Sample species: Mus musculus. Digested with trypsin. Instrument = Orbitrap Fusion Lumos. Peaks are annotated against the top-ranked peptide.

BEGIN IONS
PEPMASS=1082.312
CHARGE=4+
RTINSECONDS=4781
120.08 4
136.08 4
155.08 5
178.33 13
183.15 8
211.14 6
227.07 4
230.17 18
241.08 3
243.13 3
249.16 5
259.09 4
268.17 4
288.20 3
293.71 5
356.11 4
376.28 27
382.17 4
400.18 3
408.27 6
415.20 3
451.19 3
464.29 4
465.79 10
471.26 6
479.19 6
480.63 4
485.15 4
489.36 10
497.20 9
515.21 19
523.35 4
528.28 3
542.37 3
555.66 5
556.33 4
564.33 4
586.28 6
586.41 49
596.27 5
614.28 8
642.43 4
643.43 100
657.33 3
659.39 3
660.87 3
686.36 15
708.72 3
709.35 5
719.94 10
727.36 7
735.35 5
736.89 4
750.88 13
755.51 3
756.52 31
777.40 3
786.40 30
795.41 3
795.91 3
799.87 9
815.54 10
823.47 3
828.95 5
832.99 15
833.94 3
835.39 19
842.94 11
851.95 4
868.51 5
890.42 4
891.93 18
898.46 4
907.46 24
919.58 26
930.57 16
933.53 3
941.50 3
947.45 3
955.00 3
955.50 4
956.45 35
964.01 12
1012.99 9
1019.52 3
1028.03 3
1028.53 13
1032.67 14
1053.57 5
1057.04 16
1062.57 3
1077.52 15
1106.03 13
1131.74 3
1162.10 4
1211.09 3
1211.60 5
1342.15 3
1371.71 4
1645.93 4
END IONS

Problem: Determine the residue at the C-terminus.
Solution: Lysine, symbol K.

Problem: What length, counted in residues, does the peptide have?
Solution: 33 amino acid residues.

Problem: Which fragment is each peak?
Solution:
376.28 y1 +K[+229.1629]
489.36 y2 +L
586.41 y3 +P
293.71 y3^2+
643.43 y4 +G
756.52 y5 +I
919.58 y6 +Y
1032.67 y7 +L
1131.74 y8 +V
1645.93 y14
823.47 y14^2+
815.54 b3 +[+229.1629]-K[+229.1629]LD
408.27 b3^2+
930.57 b4 +D
465.79 b4^2+
735.35 b8^2+
799.87 b9^2+ +E
835.39 b10^2+ +A
891.93 b11^2+ +L
956.45 b12^2+ +E
1012.99 b13^2+ +L
1077.52 b14^2+ +E
1106.03 b15^2+ +G
1211.09 b17^2+ +PL
564.33 b6-98^2+
1371.71 b8-98
686.36 b8-98^2+
750.88 b9-98^2+
786.40 b10-98^2+
842.94 b11-98^2+
907.46 b12-98^2+
947.45 b12-18^2+
964.01 b13-98^2+
1028.53 b14-98^2+
1057.04 b15-98^2+
1162.10 b17-98^2+
155.08 int(GP)
183.15 int(PL-28)
211.14 int(PL)
243.13 int(LE)
268.17 int(GPL)
400.18 int(PGSGT)
415.20 int(IM[+15.9949]PG)
471.26 int(PLIM[+15.9949])
515.21 int(PGSGTD)
136.08 imm Y
230.17 whole tag
1211.60 b17^2+ M+1

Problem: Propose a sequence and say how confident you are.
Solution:
* [+229.1629]-K[+229.1629]LDDQS[+79.9663]EDEALELEGPLIM[+15.9949]PGSGTDVLYIGPLK[+229.1629] (99%)

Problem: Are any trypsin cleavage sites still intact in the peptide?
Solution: Uncut after K1; total 1.

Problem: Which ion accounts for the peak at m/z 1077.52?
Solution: You are looking at b14^2+ at m/z 1077.52, which corresponds to the first 14 residues (KLDDQSEDEALELE), charge 2+.

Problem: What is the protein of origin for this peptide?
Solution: Fermitin family member 2 (Fermt2, A6X940), residues 154 to 186.

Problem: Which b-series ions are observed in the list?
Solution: b3, b4, b8, b9, b10, b11, b12, b13, b14, b15 and b17.